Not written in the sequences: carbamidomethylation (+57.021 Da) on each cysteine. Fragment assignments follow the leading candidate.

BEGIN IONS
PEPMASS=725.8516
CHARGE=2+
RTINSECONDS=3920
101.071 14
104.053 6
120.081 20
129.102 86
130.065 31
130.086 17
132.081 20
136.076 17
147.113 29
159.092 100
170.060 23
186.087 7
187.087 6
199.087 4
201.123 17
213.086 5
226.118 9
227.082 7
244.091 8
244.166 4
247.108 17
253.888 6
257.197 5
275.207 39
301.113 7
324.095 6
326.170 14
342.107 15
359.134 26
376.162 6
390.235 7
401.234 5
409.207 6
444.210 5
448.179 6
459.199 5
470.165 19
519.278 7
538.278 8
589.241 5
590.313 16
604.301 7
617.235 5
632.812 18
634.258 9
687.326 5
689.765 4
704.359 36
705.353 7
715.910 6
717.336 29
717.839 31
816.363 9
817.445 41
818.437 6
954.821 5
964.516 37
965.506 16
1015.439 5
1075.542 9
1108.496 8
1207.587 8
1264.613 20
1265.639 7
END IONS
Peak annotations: Imm-Q 101.071; Imm-F 120.081; y1-H2O 129.102; y1-NH3 130.086; y1 147.113; Imm-W 159.092; int NA 186.087; int DQ 244.091; y2-H2O 257.197; y2 275.207; int GDQ 301.113; b3 359.134; y3 390.235; int AEDK 444.210; int GDQF 448.179; b4-NH3 470.165; y4 519.278; y9-NH3(2+) 538.278; y5 590.313; y10(2+) 604.301; b5-NH3 617.235; y11(2+) 632.812; b5 634.258; y6-NH3 687.326; y6 704.359; precursor-NH3(2+) 717.336; precursor-NH3(2+) iso1 717.839; y7 817.445; y8 964.516; y9-NH3 1075.542; y10 1207.587; y11 1264.613
Suggested sequence: WGDQFINAEDKK
How sure: 99%
Competing matches: none
Modified residues: none; Formula: C65H95N17O21; Theoretical neutral mass: 1449.6888 Da; Error: -0.1 ppm; Share of listed intensity explained: 69%; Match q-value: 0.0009; Taxon: Nematostella vectensis; Observed mass: 1449.689 Da; Specificity: one end was not made by the enzyme; Order not fixed by the main ion series: none

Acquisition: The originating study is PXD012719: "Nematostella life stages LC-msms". Sample organism: Nematostella vectensis. Digestion protease: trypsin. Fragmentation was carried out by HCD, with Q Exactive as the instrument.